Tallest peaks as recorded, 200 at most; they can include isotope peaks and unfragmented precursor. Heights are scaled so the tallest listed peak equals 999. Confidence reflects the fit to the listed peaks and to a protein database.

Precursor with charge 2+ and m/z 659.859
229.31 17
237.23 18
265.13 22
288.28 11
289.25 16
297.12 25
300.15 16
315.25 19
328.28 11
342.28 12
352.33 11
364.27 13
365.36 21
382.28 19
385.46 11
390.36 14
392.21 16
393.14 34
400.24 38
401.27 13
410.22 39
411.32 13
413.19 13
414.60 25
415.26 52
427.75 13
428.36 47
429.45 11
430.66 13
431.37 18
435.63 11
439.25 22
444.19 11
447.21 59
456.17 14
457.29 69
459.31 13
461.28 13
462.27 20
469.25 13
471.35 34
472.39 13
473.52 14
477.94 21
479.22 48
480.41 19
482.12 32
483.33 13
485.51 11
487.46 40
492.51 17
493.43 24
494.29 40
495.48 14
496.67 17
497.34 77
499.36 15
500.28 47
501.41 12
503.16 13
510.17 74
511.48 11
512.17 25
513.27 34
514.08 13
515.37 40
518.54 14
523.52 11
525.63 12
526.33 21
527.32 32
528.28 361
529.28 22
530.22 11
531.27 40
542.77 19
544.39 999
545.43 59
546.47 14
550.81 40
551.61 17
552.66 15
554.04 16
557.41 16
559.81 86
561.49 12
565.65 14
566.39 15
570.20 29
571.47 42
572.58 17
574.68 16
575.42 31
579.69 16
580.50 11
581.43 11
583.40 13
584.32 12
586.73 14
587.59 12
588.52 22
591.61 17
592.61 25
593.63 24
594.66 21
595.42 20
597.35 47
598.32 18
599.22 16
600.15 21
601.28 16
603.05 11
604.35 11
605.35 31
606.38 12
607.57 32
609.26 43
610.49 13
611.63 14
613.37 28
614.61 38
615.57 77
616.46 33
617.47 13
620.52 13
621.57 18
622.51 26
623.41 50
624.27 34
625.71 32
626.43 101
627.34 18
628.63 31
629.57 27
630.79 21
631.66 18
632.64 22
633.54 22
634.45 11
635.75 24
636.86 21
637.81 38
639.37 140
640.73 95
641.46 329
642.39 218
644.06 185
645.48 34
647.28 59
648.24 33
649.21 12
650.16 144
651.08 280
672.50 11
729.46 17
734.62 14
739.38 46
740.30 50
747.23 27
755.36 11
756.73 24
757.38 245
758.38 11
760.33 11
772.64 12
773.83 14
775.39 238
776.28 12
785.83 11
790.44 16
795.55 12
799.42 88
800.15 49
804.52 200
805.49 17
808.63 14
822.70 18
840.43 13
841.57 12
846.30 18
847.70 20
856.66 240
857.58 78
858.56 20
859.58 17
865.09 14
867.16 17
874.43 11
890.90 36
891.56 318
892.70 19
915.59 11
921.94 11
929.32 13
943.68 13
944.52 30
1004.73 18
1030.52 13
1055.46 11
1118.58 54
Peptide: SIGGLSFLPGTNR [0.99]
Elemental formula: C58H95N17O18; Calculated monoisotopic mass: 1317.7041 Da; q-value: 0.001; Precursor neutral mass: 1317.703 Da; Residues whose order the peaks leave open: S1-I2, G3-L5, F7-L8, G10-R13
Peak annotations: b5-H2O 410.22; b5-H2O iso1 411.32; b5 428.36; b5 iso1 429.45; y4 447.21; b6-H2O 497.34; b6 515.37; y5-H2O 526.33; y5-NH3 527.32; y5 544.39; y5 iso1 545.43; y11^2 559.81; y6-H2O 639.37; prec-H2O^2 651.08; b8-H2O 757.38; b8-H2O iso1 758.38; b8 775.39; b8 iso1 776.28; y7 804.52; y7 iso1 805.49; y8 891.56; y8 iso1 892.70; y11 1118.58

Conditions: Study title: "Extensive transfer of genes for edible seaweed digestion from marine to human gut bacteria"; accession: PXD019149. Species sampled: Bacteroides thetaiotaomicron. Digestion enzyme: trypsin. Spectra from LTQ Orbitrap Classic. Fragment masses are of low resolution, good to about 0.5 m/z.